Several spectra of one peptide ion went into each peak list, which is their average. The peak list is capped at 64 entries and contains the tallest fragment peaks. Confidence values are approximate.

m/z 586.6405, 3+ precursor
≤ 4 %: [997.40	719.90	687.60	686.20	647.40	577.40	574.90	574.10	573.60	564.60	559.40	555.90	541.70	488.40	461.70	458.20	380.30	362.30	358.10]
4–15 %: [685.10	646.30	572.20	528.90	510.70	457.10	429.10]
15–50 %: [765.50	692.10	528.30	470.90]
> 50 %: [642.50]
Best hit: EVFVDIDPQSPDKLR (0.90)
Calculated monoisotopic mass: 1756.8996 Da | From protein: Protein arginine methyltransferase NDUFAF7, mitochondrial (Ndufaf7, Q5XI79)
Fragment assignments: 470.90 is y(8)++, 528.30 is y(9)++, 642.50 is y(11)++, 692.10 is y(12)++, 765.50 is y(13)++, 510.70 is y(13)+++, 457.10 is b(4)-H2O, 572.20 is b(5)-H2O, 458.20 is b(4)-H2O 13C

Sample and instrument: Species of origin: Rattus norvegicus. The experiment used CID for fragmentation. Expect fragment mass errors of up to 0.5 m/z.